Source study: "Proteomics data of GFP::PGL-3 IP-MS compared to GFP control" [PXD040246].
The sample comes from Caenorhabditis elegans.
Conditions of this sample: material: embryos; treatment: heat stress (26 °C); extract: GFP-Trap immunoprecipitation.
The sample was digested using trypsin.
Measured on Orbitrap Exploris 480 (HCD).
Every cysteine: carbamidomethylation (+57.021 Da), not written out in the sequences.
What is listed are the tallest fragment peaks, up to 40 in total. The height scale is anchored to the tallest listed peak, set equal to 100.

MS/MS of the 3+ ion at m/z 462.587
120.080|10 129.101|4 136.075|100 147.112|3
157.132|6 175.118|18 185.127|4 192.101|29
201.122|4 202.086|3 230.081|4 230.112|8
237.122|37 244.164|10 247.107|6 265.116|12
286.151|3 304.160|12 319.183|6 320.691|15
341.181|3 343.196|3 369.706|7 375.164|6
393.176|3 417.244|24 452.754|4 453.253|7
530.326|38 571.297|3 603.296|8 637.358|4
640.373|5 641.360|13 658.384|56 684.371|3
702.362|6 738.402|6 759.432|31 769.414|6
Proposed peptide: KAHFSIVEETPK (0.90)
Molecular formula: C63H100N16O19 | Calculated mass: 1384.7351 Da | Explained intensity: 10% | Backbone bonds with an ion: 5 of 11 | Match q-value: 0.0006 | From protein: AP-3 complex subunit delta (apd-3, O16637) | Position in protein: 1189-1200 | Species: Caenorhabditis elegans | Neutral mass: 1384.739 Da
Interpreted peaks: 147.112 y1, 244.164 y2, 603.296 y5, 702.362 y6, 571.297 b5, 286.151 b5^2, 684.371 b6, 129.101 y1-18, 319.183 b3-18, 120.080 imm(F)